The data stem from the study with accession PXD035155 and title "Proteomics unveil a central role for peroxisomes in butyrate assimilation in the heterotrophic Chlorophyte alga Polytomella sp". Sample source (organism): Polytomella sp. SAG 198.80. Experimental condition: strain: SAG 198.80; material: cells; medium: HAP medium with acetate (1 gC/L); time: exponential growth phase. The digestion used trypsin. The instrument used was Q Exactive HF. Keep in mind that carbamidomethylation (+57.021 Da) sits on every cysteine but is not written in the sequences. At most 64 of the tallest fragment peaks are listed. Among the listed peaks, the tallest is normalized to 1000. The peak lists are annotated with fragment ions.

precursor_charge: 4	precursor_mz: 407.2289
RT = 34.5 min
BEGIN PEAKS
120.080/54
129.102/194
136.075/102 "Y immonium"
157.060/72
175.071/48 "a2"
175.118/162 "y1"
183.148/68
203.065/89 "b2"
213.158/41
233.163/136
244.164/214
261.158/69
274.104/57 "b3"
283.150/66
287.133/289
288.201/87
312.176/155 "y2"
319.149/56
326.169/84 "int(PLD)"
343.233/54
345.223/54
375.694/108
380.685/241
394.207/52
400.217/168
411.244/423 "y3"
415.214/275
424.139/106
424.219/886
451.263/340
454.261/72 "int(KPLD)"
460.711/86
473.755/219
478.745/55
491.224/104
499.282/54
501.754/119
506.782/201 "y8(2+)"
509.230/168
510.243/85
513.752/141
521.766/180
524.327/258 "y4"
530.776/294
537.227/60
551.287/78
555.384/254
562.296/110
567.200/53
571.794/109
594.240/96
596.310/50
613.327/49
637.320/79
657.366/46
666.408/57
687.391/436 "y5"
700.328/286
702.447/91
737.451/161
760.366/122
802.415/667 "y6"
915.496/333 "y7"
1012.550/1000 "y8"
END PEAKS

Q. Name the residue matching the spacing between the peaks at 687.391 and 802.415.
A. Observed 115.024, residue mass 115.027, matched to aspartate (D).

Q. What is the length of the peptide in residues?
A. Peptide length = 14 residues.

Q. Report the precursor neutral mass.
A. M = (m/z − 1.00728) × 4 = 1624.886 Da.

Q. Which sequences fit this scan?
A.
#1 SDALVKPLDYLVHR	very high, 99%

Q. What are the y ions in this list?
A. y1, y2, y3, y4, y5, y6, y7 and y8.

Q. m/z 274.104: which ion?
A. m/z 274.104 is identified as b3, representing the first 3 residues (SDA), charge 1+.

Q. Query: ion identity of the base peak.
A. The m/z 1012.550 peak is y8, meaning the last 8 residues (PLDYLVHR), charge 1+.